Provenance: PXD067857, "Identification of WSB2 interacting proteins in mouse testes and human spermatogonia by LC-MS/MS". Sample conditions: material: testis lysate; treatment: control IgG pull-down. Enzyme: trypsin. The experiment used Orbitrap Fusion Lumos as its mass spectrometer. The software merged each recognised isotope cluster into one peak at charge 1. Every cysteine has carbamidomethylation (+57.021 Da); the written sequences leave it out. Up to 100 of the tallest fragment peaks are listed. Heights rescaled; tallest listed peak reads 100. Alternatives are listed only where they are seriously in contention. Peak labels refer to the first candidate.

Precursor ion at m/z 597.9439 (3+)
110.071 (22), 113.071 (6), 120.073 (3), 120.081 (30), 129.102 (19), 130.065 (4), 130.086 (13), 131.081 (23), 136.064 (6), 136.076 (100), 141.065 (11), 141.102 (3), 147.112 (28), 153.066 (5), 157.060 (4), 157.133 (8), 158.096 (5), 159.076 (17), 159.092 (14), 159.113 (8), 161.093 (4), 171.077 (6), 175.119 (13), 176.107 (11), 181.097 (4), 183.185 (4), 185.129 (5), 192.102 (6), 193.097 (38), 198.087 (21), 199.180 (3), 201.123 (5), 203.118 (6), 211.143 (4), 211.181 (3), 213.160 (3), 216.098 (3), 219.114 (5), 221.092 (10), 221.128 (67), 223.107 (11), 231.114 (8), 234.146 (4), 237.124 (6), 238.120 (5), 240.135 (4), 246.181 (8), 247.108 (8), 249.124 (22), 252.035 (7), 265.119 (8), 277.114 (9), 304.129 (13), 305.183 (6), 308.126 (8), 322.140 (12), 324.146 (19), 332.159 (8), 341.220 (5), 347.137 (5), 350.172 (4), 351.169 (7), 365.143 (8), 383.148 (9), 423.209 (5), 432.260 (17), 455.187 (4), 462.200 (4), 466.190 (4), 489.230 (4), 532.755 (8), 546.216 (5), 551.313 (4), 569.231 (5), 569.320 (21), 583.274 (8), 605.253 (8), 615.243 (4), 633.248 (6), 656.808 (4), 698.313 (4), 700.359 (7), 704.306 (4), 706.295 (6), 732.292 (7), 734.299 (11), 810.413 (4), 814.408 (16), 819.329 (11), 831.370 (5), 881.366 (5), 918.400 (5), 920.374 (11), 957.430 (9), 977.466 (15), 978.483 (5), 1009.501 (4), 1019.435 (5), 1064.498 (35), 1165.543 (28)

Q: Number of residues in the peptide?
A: The peptide has 15 residues.

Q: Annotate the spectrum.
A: {"y1": 147.112, "y2": 246.181, "y3": 432.260, "y4": 569.320, "y5": 700.359, "y6": 814.408, "y7": 977.466, "y7^2": 489.230, "y8": 1064.498, "y8^2": 532.755, "y9": 1165.543, "y9^2": 583.274, "y10^2": 656.808, "b2": 159.076, "b3": 216.098, "y1-18": 129.102, "y1-17": 130.086, "b2-18": 141.065, "b3-18": 198.087, "b5-18": 462.200, "a2": 131.081, "int(GY-28)": 193.097, "int(GY)": 221.092, "int(TF-28)": 221.128, "int(TF-18)": 231.114, "int(YT-28)": 237.124, "int(YT-18)": 247.108, "int(TF)": 249.124, "int(YT)": 265.119, "int(GYT-18)": 304.129, "int(SGY)": 308.126, "int(GYT)": 322.140, "int(HW)": 324.146, "int(TFT-18)": 332.159, "int(SYN-18)": 347.137, "int(TFT)": 350.172, "int(SYN)": 365.143, "int(NMH)": 383.148, "int(MHW)": 455.187, "int(TSYN)": 466.190, "int(YNMH)": 546.216, "int(NMHW)": 569.231, "imm H": 110.071, "imm F": 120.081, "imm Y": 136.076, "imm W": 159.092}

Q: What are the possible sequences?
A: ASGYTFTSYNMHWVK - high, 99%